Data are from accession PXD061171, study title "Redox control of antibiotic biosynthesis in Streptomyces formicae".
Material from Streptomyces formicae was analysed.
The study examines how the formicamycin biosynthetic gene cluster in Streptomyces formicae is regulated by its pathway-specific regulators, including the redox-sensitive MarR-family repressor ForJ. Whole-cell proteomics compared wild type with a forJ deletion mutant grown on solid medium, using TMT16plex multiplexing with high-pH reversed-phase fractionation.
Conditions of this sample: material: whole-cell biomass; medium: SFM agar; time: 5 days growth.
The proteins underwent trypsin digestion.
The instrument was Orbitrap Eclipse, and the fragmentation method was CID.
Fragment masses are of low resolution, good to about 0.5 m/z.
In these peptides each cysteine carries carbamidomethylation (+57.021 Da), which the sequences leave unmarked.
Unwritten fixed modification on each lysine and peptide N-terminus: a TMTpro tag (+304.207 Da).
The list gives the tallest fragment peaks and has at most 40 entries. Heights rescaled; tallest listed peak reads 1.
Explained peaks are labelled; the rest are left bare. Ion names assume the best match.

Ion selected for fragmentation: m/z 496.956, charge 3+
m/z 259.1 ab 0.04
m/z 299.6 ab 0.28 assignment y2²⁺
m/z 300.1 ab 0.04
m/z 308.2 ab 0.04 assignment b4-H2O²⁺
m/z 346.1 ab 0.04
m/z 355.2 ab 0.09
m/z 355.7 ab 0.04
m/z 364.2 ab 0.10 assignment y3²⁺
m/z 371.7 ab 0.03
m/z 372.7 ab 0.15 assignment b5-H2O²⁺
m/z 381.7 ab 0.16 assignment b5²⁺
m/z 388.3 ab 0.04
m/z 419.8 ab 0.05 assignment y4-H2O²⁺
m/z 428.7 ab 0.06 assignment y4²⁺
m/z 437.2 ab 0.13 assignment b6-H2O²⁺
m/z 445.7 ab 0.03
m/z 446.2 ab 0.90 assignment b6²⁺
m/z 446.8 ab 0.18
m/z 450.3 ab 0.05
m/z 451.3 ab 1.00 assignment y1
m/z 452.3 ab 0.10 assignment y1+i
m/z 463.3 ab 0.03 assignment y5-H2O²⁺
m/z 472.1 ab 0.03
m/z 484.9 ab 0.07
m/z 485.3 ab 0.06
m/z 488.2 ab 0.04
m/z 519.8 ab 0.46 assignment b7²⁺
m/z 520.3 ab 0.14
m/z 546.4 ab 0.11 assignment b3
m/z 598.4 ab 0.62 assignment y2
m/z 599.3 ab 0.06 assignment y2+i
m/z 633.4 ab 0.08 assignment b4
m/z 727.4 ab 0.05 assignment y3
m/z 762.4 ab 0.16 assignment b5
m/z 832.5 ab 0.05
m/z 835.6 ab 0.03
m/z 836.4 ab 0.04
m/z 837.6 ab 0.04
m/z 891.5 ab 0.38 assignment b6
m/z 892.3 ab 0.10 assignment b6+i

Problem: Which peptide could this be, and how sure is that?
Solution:
1) VAASEEFK, probability 99%

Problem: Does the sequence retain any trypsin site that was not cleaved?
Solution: No.

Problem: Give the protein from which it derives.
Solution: Serine hydroxymethyltransferase (glyA, A0A291QG22), residues 276 to 283.

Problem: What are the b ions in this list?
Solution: b3, b4, b5, b6 and b7.

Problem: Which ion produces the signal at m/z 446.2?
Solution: Assignment for m/z 446.2: b6²⁺, i.e. the first 6 residues (VAASEE), charge 2+.